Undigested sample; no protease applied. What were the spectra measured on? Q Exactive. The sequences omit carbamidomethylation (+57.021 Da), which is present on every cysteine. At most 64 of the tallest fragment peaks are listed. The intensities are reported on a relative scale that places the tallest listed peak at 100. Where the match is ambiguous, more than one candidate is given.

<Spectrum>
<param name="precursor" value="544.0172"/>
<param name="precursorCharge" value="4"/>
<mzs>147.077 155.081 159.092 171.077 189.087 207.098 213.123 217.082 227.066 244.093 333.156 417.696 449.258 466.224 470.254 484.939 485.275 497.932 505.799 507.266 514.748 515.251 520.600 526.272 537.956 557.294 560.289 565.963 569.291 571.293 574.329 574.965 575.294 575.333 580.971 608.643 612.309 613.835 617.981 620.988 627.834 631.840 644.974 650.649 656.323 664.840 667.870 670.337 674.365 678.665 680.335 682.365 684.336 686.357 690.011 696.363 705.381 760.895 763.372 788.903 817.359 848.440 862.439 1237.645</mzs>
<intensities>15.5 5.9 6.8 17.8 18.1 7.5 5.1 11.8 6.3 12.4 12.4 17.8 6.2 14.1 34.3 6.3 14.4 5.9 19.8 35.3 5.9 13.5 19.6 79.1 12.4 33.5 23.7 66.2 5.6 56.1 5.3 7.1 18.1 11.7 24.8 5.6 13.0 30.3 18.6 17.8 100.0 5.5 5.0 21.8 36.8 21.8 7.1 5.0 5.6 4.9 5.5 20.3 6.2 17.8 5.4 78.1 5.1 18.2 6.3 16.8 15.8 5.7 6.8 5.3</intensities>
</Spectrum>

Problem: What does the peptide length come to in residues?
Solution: 18 residues long.

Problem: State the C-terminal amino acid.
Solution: Serine (S)

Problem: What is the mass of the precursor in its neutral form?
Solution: 2172.040 Da, obtained as 4 × (m/z − 1.00728).

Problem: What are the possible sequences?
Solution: EDRRYNPPIIHQGFQDTS
Estimated probability: 99%

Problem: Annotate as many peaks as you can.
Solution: 189.09 (y2-H2O), 207.10 (y2), 217.08 (a2), 227.07 (b2-H2O), 244.09 (internal-QD), 333.16 (internal-QGF), 417.70 (b6^2), 466.22 (b7^2), 507.27 (b12^3), 514.75 (b8^2), 526.27 (b13^3), 571.29 (b9^2), 575.29 (b14^3), 617.98 (b15^3), 627.83 (b10^2), 656.32 (b16^3), 670.34 (y12^2), 690.01 (b17^3), 696.36 (b11^2), 788.90 (b13^2), 817.36 (b6-NH3), 862.44 (b14^2), 1237.65 (b10-NH3)

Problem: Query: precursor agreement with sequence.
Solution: A theoretical m/z of 544.0160 puts the error at +2.2 ppm.

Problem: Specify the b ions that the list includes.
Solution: b6, b7, b8, b9, b10, b11, b12, b13, b14, b15, b16 and b17.

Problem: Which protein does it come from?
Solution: C-C motif chemokine 6 (Ccl6, P27784, Mus musculus), residues 30 to 47.

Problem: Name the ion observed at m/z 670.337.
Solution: m/z 670.337, ion y12^2, the last 12 residues (PPIIHQGFQDTS), charge 2+.